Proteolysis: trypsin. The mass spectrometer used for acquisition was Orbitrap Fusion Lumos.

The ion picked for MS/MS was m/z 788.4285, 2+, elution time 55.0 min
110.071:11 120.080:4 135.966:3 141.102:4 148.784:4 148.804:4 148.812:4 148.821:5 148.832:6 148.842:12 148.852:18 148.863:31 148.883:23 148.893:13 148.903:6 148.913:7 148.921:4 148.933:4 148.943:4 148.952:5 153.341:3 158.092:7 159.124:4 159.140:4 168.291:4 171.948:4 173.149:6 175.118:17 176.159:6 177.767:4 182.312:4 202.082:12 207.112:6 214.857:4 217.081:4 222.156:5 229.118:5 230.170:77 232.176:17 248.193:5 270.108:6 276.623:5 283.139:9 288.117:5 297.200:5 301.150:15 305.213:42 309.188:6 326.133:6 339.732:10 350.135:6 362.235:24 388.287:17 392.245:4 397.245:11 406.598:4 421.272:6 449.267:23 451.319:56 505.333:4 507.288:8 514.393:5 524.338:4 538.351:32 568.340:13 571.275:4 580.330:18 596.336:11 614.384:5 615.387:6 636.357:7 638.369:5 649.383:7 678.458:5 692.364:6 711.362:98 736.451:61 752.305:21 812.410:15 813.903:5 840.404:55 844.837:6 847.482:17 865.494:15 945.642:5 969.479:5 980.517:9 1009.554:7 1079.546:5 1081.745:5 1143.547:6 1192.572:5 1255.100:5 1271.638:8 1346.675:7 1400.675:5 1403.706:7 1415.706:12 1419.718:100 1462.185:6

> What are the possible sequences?
#1 [TMTpro]-GSFDEPTSK[TMTpro] [0.99]

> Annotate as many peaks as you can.
711.362 b4, 736.451 y4, 451.319 y1, 840.404 b5, 305.213 whole tag, 538.351 y2, 362.235 b1, 449.267 b2, 847.482 y5-18, 812.410 a5, 865.494 y5, 568.340 a3, 596.336 b3, 980.517 y6, 421.272 a2, 350.135 int(SFD), 120.080 imm F

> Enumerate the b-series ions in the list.
b1, b2, b3, b4 and b5.

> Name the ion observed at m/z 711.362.
The ion at m/z 711.362 is b4, corresponding to the first 4 residues (GSFD), charge 1+.

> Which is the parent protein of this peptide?
cGMP-dependent protein kinase 2 (Prkg2, Q61410), residues 546 to 554.